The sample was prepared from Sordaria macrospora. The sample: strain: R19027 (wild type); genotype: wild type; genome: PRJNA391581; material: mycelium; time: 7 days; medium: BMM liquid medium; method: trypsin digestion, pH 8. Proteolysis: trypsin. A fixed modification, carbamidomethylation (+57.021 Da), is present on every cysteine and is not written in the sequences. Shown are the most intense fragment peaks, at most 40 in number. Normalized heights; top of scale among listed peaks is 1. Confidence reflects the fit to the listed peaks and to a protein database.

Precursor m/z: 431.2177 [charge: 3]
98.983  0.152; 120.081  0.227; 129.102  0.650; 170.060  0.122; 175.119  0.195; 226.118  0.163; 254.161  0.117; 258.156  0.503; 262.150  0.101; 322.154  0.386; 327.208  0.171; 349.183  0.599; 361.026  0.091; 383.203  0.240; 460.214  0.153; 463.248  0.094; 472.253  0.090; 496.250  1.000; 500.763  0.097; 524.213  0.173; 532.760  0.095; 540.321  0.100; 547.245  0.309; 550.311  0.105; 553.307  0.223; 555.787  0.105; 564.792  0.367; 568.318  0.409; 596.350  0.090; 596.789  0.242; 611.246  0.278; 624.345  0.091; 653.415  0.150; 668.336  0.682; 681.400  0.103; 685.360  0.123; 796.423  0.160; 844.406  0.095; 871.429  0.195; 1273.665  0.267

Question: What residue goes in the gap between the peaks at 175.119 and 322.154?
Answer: The match is methionine (M) with oxidation: gap 147.035, residue mass 147.035.

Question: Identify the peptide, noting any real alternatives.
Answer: VQRPSLSSN(deam)M(ox)R, near certain, 99%

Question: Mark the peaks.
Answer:
* 175.119 = y1+
* 322.154 = y2+
* 524.213 = y4+
* 611.246 = y5+
* 532.760 = y9++
* 596.789 = y10++
* 568.318 = b5+
* 681.400 = b6+
* 258.156 = y2-CH4SO+
* 460.214 = y4-CH4SO+
* 547.245 = y5-CH4SO+
* 500.763 = y9-CH4SO++
* 564.792 = y10-CH4SO++
* 550.311 = b5-H2O+
* 540.321 = a5+

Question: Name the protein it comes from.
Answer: phosphoserine phosphatase (SMACR_05447, A0A8S8ZJR3), residues 10 to 20.